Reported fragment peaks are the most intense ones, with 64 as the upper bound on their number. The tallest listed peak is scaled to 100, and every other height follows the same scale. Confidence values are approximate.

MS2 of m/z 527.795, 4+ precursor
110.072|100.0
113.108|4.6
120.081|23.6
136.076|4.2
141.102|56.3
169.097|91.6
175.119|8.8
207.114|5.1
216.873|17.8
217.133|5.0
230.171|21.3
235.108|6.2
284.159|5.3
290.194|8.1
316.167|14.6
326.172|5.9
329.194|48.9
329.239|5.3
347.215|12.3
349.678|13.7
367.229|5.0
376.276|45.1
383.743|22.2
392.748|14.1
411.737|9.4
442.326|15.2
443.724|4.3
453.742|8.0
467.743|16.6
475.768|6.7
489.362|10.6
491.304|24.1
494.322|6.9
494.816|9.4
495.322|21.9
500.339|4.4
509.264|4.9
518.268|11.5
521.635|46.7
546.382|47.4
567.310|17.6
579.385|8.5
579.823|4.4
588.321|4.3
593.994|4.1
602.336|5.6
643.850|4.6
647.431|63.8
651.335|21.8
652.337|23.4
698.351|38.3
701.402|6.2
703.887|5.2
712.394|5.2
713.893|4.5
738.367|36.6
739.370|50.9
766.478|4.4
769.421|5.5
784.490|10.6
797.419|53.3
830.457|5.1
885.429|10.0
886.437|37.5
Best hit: (+229.16)-VLHNEQEVEK(+229.16)DPGR - 99%
Mods: a TMT 6/10/11-plex tag on the N-terminus and a TMT 6/10/11-plex tag on K10
Monoisotopic mass: 2107.1428 Da
Share of listed intensity explained: 21%
Bonds covered: 8 of 13
Peaks accounted for:
110.072	imm(H)
329.194	y3
230.171	intact tag
442.326	b2
347.215	b4(2+)
411.737	b5(2+)
175.119	y1
579.385	b3
290.194	b3(2+)
475.768	b6(2+)
329.239	b1
643.850	y9(2+)
579.823	y8(2+)
593.994	b11(3+)

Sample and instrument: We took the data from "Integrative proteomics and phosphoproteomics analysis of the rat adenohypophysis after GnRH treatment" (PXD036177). Sample origin: Rattus norvegicus. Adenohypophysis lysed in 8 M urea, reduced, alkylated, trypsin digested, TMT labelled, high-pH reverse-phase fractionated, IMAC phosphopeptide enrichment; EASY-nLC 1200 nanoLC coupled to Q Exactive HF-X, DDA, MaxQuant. Sample conditions: material: adenohypophysis; multiplexed conditions: negative control and GnRH (gonadorelin) treated. Proteins were digested with trypsin. MS/MS fragmentation: HCD.